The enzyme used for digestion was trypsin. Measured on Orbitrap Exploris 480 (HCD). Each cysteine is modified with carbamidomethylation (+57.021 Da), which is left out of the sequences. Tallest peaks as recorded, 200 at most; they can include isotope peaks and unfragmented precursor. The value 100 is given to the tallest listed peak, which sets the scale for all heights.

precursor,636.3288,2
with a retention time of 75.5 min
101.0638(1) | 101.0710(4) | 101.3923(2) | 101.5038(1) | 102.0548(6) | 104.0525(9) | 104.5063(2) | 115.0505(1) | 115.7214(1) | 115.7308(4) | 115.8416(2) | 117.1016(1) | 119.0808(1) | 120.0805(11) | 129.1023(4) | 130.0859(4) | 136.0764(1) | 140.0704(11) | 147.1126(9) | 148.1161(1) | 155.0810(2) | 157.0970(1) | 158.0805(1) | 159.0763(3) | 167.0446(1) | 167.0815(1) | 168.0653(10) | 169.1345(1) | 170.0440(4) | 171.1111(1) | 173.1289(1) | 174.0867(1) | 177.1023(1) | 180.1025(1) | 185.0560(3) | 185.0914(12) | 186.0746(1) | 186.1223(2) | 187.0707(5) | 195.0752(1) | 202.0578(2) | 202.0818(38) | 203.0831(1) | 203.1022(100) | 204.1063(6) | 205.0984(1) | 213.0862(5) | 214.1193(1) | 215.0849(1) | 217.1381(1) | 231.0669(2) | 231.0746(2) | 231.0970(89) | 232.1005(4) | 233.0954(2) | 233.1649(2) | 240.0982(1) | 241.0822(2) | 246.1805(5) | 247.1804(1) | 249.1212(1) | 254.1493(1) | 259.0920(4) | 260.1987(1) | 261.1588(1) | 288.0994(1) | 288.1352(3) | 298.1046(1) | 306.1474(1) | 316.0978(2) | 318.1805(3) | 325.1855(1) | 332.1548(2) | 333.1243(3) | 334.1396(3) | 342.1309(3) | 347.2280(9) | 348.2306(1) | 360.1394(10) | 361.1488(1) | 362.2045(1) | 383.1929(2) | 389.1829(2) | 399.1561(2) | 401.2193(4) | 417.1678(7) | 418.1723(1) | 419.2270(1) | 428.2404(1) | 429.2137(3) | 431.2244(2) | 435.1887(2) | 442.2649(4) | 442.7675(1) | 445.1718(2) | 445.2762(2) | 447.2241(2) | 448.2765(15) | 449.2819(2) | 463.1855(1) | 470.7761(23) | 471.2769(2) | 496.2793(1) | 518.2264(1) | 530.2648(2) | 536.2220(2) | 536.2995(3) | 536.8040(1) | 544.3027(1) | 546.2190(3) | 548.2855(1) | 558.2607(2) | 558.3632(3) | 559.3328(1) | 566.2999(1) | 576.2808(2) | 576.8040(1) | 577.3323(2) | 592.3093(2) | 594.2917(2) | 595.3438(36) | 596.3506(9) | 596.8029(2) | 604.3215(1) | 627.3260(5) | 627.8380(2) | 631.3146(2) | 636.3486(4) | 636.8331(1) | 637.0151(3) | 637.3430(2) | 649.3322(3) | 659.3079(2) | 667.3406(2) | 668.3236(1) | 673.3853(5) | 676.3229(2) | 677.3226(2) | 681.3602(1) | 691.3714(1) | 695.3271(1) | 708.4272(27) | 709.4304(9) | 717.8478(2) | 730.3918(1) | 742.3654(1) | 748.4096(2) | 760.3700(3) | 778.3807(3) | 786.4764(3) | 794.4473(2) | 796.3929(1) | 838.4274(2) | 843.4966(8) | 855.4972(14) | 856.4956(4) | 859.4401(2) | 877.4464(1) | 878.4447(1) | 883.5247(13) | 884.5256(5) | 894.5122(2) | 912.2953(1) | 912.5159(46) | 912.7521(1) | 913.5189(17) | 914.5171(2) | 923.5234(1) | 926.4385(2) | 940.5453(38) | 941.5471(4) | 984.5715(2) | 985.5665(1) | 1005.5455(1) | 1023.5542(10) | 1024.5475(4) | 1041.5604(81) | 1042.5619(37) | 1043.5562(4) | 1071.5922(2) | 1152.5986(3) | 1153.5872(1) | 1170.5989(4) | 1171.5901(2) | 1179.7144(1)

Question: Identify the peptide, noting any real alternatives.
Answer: TEEGFIFTTVK
Probability correct: 0.99

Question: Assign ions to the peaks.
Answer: Imm-E (102.0548); Imm-F (120.0805); y1-18 (129.1023); y1-17 (130.0859); y1 (147.1126); y1 M+1 (148.1161); int(EG-28) (159.0763); int(GF-28) (177.1023); int(EG) (187.0707); a2 (203.1022); a2 M+1 (204.1063); int(GF) (205.0984); b2-18 (213.0862); b2 (231.0970); b2 M+1 (232.1005); int(FI-28) (233.1649); int(EE-18) (241.0822); y2 (246.1805); int(FT) (249.1212); int(EE) (259.0920); int(FI) (261.1588); int(GFI) (318.1805); int(EGF) (334.1396); b3-18 (342.1309); y3 (347.2280); y3 M+1 (348.2306); b3 (360.1394); int(IFT) (362.2045); int(EGFI) (447.2241); y4 (448.2765); y4 M+1 (449.2819); b5-18 (546.2190); y10-18^2 (576.8040); y5-18 (577.3323); y5 (595.3438); y5 M+1 (596.3506); prec-18^2 (627.3260); b6-18 (659.3079); y6 (708.4272); y6 M+1 (709.4304); y7 (855.4972); y7 M+1 (856.4956); y8-18 (894.5122); y8 (912.5159); y8 M+1 (913.5189); y8 M+2 (914.5171); y9-18 (1023.5542); y9 (1041.5604); y9 M+1 (1042.5619); y9 M+2 (1043.5562); y10-18 (1152.5986); y10 (1170.5989)
Probable second peptide in the scan: SNMPGIDIANLK, charge 2, m/z 636.83; its peaks: b2 (202.0818); y2 (260.1987); b3 (333.1243); y4 (445.2762); y5 (558.3632); y6 (673.3853); y8 (843.4966); y9 (940.5453)